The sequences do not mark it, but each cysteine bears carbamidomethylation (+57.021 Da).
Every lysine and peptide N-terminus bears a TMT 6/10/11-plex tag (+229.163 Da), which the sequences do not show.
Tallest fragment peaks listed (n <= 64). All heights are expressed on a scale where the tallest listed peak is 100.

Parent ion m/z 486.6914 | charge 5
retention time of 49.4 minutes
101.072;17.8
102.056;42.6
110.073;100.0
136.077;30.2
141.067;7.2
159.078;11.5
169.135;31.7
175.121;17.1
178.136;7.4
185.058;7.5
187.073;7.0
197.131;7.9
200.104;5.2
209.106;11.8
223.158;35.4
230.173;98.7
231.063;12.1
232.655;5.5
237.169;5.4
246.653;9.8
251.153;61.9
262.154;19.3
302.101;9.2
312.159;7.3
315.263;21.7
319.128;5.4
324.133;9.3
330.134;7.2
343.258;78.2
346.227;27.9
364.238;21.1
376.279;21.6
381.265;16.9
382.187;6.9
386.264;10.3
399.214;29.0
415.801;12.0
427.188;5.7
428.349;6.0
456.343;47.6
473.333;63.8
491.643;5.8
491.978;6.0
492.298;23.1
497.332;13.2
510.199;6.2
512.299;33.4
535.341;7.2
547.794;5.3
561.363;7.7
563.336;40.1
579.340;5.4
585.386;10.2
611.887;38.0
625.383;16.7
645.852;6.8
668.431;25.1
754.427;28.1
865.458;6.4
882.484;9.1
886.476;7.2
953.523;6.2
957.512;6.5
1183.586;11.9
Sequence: LLEGEDAHLTQYKPK
ID confidence: 99%
Formula: C102[13C]12H184N23[15N]3O31
Calculated mass: 2428.3934 Da
Precursor error: +11.2 ppm
Explained intensity: 54%
Bonds covered: 12 of 14
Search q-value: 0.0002
Protein: Keratin, type I cytoskeletal 17 (Krt17, Q9QWL7)
Protein positions: 387-401
Neutral mass: 2428.421 Da
Stretches of unproven order: G4-D6
Peak identities: 110.073 (H immonium) | 230.173 (tag ion) | 343.258 (b1) | 473.333 (y2) | 456.343 (b2) | 102.056 (E immonium) | 611.887 (y6^2) | 136.077 (Y immonium) | 668.431 (y7^2) | 315.263 (a1) | 376.279 (y1) | 101.072 (Q immonium) | 497.332 (y4^2) | 415.801 (y3^2) | 585.386 (b3) | 324.133 (int DAH) | 302.101 (int GED) | 561.363 (y5^2) | 886.476 (b6) | 645.852 (b10-18^2) | 957.512 (b7) | 491.978 (y8^3 iso1) | 428.349 (a2) | 491.643 (y8^3) | 237.169 (y2^2) | 547.794 (b8^2)

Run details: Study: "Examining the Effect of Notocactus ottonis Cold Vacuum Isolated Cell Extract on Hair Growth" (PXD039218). Recorded for this sample: organism: Mus musculus; material: skin; treatment: vehicle (propylene glycol, ethanol, water); time: 1 week; fraction: 4. enzyme=trypsin. Fragmentation was carried out by HCD, with Q Exactive as the instrument.